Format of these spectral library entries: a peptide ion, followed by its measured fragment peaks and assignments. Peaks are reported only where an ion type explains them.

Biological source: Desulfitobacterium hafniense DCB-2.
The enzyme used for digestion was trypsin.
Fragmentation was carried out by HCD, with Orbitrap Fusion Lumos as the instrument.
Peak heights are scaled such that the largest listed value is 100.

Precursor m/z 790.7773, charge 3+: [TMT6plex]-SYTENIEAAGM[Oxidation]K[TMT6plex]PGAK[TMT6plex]
136.08 6 Imm-Y
230.17 100 cleaved tag
289.21 12 a1
317.21 22 b1
376.28 17 y1
447.32 8 y2
452.28 14 a2
479.83 8 y5^2+
480.27 18 b2
504.34 10 y3
553.32 6 a3
581.32 17 b3
601.39 89 y4
682.37 9 a4
710.36 31 b4
769.45 15 p-64^3+
769.78 24 p-64^3+ isotope
796.41 11 a5
824.41 54 b5
909.50 11 a6
937.49 19 b6
958.65 5 y5
1038.54 5 a7
1066.54 22 b7
1098.71 8 y7-64
1137.57 15 b8
1169.75 5 y8-64
1208.61 8 b9
1265.63 6 b10
Assignment confidence: firm

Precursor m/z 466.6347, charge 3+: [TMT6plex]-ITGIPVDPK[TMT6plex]
169.14 27 internal PV-28
197.13 8 internal PV
230.17 28 cleaved tag
237.17 15 y2^2+
312.16 18 internal PVD
315.26 6 a1
343.26 15 b1
344.22 4 y4^2+
376.28 35 y1
444.31 13 b2
473.33 100 y2
483.32 4 b3-18
501.33 74 b3
586.42 31 a4
588.36 12 y3
614.41 61 b4
687.43 2 y4
Assignment confidence: firm

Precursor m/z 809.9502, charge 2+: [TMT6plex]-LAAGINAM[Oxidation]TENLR
158.09 9 y1-17
175.12 32 y1
230.17 100 cleaved tag
271.18 7 y2-17
288.21 9 y2
315.26 41 a1
343.26 53 b1
385.22 13 y3-17
386.30 10 a2
402.25 21 y3
414.30 42 b2
485.33 26 b3
531.29 35 y4
542.36 53 b4
627.45 22 a5
632.34 14 y5
655.44 33 b5
715.38 7 y6-64
741.49 14 a6
769.48 31 b6
777.95 55 p-64^2+
786.42 9 y7-64
840.52 21 b7
900.46 13 y8-64
923.56 9 b8-64
1070.57 22 y10-64
1141.61 26 y11-64
1212.64 45 y12-64
Assignment confidence: firm

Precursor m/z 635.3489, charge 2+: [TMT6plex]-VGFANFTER
120.08 31 Imm-F
158.09 9 y1-17
175.12 50 y1
230.17 100 cleaved tag
301.25 18 a1
329.24 16 b1
386.26 13 b2
505.34 10 a3
533.33 24 b3
604.37 22 b4
718.41 46 b5
737.36 6 y6
837.49 11 a6
865.48 13 b6
941.45 32 y8
Assignment confidence: firm

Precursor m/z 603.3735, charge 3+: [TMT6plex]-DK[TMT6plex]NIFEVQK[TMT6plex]
120.08 8 Imm-F
230.17 100 cleaved tag
345.20 24 b1
376.28 46 y1
408.76 45 b3^2+
465.30 27 b4^2+
487.31 8 y2-17
504.34 39 y2
538.83 22 b5^2+
539.34 22 b5^2+ isotope
597.70 10 p-17^3+
732.45 31 y4
816.50 14 b3
879.52 26 y5
1205.70 11 b6
1206.70 11 b6 isotope
Assignment confidence: firm